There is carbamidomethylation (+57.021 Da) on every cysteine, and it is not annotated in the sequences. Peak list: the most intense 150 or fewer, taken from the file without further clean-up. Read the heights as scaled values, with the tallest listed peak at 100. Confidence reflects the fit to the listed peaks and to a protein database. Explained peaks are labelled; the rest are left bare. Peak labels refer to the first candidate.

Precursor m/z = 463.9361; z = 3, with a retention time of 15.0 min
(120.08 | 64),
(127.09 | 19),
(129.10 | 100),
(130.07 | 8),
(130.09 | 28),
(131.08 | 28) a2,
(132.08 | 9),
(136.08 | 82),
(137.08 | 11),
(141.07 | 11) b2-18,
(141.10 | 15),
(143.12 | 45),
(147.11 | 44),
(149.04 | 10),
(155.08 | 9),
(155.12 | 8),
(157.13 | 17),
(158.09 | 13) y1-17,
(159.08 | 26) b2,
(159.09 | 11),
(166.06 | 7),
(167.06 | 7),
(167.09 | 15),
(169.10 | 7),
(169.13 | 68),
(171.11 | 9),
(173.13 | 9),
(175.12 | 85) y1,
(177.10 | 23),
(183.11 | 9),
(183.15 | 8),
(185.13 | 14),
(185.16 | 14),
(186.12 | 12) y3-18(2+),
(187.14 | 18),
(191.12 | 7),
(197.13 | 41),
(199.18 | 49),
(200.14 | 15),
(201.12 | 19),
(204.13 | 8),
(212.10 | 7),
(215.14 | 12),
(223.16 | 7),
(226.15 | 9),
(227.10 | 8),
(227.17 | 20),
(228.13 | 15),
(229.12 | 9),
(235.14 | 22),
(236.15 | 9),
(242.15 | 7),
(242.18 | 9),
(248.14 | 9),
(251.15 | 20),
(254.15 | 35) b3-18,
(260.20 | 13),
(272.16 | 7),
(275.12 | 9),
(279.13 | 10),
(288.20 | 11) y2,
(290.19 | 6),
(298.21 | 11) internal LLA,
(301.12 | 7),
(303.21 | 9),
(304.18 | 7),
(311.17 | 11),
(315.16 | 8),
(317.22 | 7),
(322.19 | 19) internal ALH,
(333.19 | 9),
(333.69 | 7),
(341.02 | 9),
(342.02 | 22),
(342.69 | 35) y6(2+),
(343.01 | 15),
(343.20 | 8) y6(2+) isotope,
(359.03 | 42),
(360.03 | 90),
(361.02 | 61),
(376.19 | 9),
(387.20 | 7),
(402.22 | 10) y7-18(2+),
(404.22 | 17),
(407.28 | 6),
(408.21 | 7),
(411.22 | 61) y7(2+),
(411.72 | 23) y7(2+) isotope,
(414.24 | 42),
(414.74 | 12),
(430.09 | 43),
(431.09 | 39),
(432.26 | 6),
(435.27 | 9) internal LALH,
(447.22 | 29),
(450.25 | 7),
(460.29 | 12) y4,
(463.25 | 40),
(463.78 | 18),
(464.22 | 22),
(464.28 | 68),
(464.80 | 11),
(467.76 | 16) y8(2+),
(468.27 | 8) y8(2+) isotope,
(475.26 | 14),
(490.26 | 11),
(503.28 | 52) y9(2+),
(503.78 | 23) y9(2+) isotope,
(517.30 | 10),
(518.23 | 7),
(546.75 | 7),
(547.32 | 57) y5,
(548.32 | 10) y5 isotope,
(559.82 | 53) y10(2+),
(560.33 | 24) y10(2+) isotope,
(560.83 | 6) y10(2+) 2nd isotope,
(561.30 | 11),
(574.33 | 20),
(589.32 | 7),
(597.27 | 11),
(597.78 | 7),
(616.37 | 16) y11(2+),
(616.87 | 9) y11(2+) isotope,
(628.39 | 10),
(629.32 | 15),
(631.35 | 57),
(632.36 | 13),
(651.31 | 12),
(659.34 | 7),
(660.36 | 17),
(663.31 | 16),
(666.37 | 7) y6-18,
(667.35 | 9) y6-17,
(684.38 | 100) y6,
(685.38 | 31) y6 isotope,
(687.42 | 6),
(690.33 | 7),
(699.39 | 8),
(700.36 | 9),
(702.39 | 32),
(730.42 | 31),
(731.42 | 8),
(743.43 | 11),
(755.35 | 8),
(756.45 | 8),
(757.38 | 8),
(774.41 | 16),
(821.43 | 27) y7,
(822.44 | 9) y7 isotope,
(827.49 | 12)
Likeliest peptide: GTLLALHHSATLR [99%]
Modified residues: none
Mass error: -1.7 ppm
Share of listed intensity explained: 29%

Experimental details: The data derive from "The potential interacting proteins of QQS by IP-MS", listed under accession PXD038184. Derived from Arabidopsis thaliana. The sample: material: anthers; time: flower stage 12-15; extract: immunoprecipitate. Protease used: trypsin. The measurements used LTQ as the mass spectrometer and HCD for fragmentation.